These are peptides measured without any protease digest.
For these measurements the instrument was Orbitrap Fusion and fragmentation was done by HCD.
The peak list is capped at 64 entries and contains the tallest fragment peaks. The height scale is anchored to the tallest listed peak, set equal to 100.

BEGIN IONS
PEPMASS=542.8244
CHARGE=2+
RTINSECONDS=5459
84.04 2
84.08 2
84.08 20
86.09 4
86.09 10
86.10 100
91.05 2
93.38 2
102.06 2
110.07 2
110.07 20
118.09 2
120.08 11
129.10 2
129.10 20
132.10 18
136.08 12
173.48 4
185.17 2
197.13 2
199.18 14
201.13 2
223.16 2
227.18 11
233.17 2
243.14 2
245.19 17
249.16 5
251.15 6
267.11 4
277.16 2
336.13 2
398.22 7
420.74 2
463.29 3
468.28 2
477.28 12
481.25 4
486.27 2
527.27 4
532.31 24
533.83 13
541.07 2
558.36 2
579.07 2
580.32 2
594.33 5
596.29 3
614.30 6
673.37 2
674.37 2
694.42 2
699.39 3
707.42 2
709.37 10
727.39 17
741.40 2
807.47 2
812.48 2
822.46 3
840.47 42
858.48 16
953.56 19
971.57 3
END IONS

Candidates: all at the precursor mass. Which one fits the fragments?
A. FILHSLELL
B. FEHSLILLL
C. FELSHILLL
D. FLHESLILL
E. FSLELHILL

Which one? D, FLHESLILL. Matched ions (b and y): 6 for A, 8 for B, 8 for C, 10 for D and 7 for E.

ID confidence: secure
Labelled peaks: y1 132.10 | y2 245.19 | b3 398.22 | b4 527.27 | b5 614.30 | b6 727.39 | b7 840.47 | b7^2+ 420.74 | b8 953.56 | b8^2+ 477.28 | y2-H2O 227.18 | b5-H2O 596.29 | b6-H2O 709.37 | b7-H2O 822.46 | b8-H2O^2+ 468.28 | a2 233.17 | a6 699.39 | a7 812.48 | prec-H2O^2+ 533.83 | internal-SL 201.13 | internal-LH-CO 223.16 | internal-LH 251.15 | internal-HE 267.11 | immonium E-H2O 84.04 | immonium L/I 86.10 | immonium E 102.06 | immonium H 110.07 | immonium F 120.08